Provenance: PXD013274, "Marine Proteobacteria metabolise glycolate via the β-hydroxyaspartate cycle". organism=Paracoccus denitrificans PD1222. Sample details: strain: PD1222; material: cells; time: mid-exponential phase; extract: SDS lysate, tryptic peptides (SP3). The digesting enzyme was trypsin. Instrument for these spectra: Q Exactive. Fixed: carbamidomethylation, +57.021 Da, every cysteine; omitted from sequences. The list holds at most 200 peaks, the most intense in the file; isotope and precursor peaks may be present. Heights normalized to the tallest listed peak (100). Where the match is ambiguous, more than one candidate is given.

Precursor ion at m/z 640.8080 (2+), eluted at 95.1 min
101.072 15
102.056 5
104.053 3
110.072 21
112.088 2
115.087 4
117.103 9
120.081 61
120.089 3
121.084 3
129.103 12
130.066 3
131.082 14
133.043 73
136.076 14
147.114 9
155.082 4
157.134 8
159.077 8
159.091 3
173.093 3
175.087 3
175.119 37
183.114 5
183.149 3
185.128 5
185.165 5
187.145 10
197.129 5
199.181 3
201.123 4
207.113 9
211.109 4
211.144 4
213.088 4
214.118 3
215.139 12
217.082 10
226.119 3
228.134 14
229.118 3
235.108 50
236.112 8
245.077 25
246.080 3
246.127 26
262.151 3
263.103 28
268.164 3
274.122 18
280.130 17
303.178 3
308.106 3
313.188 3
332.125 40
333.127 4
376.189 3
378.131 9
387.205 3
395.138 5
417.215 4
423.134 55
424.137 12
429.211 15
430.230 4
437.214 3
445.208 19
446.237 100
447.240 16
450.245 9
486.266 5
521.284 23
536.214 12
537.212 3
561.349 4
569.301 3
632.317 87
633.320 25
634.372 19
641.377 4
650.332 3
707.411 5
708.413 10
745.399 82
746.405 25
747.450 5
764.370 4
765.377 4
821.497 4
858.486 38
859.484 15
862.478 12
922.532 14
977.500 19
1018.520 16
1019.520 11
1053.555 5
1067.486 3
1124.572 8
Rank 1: DFCILWPSSR
Estimated confidence: 99%
Lower-ranked matches: -
Elemental formula: C58H85N15O16S | Monoisotopic mass: 1279.6019 Da | Precursor mass error: -0.4 ppm | Explained intensity: 61% | Backbone bonds with an ion: 7 of 9 | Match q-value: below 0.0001 | From protein: Transcriptional regulator, LysR family (Pden_0231, A1AYK1) | Residues: 266-275 | Taxon: Paracoccus denitrificans | Order not shown by the fragments: D1-F2, P7-S8
Identified fragments: imm(R-NH3) at 112.088 | imm(F) at 120.081 | imm(F) isotope at 121.084 | imm(C(cam)) at 133.043 | imm(W) at 159.091 | y1+ at 175.119 | a2+ at 235.108 | a2+ isotope at 236.112 | internal CI-CO at 246.127 | y2+ at 262.151 | b2+ at 263.103 | internal CI at 274.122 | internal FC at 308.106 | internal CIL at 387.205 | a3+ at 395.138 | b3+ at 423.134 | b3+ isotope at 424.137 | y4-NH3+ at 429.211 | y4+ at 446.237 | y4+ isotope at 447.240 | b4+ at 536.214 | b4+ isotope at 537.212 | y5+ at 632.317 | y5+ isotope at 633.320 | y6+ at 745.399 | y6+ isotope at 746.405 | y7+ at 858.486 | y7+ isotope at 859.484 | y8+ at 1018.520 | y8+ isotope at 1019.520